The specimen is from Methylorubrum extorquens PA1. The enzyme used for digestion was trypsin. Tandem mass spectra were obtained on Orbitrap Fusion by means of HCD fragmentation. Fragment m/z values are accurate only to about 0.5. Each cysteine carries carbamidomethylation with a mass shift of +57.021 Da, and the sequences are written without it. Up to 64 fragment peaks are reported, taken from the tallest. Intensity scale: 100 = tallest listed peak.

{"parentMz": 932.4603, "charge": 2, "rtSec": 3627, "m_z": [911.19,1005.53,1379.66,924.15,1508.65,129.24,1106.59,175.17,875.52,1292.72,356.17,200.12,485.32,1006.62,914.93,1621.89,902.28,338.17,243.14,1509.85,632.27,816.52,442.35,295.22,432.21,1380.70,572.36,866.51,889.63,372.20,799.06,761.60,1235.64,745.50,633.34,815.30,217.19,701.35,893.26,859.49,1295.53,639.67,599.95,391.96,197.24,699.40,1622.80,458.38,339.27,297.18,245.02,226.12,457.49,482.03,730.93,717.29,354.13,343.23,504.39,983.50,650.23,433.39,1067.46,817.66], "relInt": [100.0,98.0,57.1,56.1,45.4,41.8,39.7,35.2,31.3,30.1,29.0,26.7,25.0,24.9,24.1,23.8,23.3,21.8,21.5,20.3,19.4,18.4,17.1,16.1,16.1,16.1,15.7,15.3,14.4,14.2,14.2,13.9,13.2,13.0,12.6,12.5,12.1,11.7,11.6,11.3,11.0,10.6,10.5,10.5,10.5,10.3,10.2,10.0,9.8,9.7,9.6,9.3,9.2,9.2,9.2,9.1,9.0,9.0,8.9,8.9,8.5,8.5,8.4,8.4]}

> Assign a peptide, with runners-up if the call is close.
(carb)-AKIESGETPFETVAADR, 0.85

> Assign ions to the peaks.
y_1: 175.17
b_2-NH3: 226.12
b_2: 243.14
b_3-H2O: 338.17
y_3-H2O: 343.23
b_3: 356.17
y_4: 432.21
b_4: 485.32
b_5: 572.36
y_6: 632.27
b_8: 859.49
y_16²⁺: 875.52
y_9: 1005.53
y_9 iso1: 1006.62
y_10: 1106.59
y_11: 1235.64
y_12: 1292.72
y_13: 1379.66
y_13 iso1: 1380.70
y_14: 1508.65
y_14 iso1: 1509.85
y_15: 1621.89
y_15 iso1: 1622.80